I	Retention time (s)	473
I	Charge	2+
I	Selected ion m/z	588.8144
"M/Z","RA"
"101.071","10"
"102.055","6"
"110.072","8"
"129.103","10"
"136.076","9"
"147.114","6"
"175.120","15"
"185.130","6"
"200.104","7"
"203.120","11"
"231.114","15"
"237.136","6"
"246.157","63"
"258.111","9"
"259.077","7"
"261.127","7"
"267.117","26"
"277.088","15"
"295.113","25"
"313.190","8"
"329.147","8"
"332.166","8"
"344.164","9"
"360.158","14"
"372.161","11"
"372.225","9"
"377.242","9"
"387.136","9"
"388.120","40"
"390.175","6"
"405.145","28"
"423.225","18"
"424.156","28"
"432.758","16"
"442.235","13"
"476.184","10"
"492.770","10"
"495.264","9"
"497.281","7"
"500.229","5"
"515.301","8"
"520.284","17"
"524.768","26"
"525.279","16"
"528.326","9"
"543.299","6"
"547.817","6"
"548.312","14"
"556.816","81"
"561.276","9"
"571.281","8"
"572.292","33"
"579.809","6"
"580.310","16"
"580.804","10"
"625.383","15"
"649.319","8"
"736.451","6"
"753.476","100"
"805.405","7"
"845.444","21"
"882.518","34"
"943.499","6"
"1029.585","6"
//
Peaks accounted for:
- y1, 147.114
- y3, 372.225
- y4, 528.326
- y6, 753.476
- y6++, 377.242
- y7, 882.518
- y8, 1029.585
- y8++, 515.301
- b2, 295.113
- b3, 424.156
- b6, 805.405
- y1-H2O, 129.103
- y6-NH3, 736.451
- y7-H2O++, 432.758
- b2-CH4SO, 231.114
- b3-CH4SO, 360.158
- a2, 267.117
- parent-CH4SO++, 556.816
- parent-H2O++, 579.809
- imm Q, 101.071
- imm E, 102.055
Candidate peptides:
* M(+15.99)FEPKRPQK (near certain, 99%)
Modified residues: oxidation on M1 | Mass error: +1.8 ppm | Explained intensity: 43% | Measured neutral mass: 1175.614 Da

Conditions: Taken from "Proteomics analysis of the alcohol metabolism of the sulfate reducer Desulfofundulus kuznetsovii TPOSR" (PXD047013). The origin of the sample is Desulfofundulus sp. TPOSR. Sample details: strain: TPOSR (DSM 110707); genome: GCF_011393055.1; material: cells; treatment: lactate (20 mM) as electron donor; time: mid-exponential phase. Proteins were digested with trypsin. The spectra come from Orbitrap Exploris 480, and fragmentation was by HCD.